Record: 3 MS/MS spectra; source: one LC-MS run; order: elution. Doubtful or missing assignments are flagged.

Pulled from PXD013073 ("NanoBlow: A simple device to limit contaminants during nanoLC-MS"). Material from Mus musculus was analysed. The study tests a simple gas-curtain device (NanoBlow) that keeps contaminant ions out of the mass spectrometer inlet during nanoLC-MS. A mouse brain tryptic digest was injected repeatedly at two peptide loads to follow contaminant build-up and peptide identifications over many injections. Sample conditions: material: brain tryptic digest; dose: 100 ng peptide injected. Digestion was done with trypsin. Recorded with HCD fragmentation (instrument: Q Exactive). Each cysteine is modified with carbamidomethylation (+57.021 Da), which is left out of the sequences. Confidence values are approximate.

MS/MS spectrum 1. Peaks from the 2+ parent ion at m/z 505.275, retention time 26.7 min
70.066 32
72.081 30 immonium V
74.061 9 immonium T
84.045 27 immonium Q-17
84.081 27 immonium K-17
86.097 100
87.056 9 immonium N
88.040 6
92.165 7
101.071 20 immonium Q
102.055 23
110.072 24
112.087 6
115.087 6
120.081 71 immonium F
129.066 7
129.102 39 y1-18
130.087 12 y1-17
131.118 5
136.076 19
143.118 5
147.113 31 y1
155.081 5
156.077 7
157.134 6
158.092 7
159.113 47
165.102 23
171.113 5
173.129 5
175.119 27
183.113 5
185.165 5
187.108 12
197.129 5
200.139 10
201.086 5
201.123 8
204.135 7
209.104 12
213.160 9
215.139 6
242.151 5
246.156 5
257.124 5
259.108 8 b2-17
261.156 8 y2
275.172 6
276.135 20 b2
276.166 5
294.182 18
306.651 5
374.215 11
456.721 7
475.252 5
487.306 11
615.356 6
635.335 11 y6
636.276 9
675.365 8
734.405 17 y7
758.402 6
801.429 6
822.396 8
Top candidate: FQVTTTANK - 65%

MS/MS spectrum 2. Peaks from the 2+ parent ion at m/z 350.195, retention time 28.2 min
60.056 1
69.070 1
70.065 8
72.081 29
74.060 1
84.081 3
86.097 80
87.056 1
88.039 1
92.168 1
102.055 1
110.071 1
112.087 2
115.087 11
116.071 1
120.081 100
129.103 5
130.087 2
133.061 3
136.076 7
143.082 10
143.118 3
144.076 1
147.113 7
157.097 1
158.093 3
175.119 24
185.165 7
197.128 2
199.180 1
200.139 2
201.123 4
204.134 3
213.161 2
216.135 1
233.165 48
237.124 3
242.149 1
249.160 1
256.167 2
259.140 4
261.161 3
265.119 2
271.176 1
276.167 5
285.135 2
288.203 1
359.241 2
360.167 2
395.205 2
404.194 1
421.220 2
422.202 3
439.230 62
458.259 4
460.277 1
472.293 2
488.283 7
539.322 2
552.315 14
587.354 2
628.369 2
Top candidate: no peptide assigned

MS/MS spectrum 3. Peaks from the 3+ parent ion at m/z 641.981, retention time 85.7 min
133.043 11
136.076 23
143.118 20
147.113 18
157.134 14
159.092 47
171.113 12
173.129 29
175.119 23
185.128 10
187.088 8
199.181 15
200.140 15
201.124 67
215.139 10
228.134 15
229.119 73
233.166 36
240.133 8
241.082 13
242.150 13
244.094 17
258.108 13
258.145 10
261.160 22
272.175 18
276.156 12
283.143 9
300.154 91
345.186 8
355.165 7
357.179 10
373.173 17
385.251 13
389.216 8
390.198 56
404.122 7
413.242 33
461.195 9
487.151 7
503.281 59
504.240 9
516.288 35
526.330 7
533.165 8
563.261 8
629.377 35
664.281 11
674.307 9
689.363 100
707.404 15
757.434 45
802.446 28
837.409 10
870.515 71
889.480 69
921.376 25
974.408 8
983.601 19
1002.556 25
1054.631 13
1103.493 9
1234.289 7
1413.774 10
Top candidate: unknown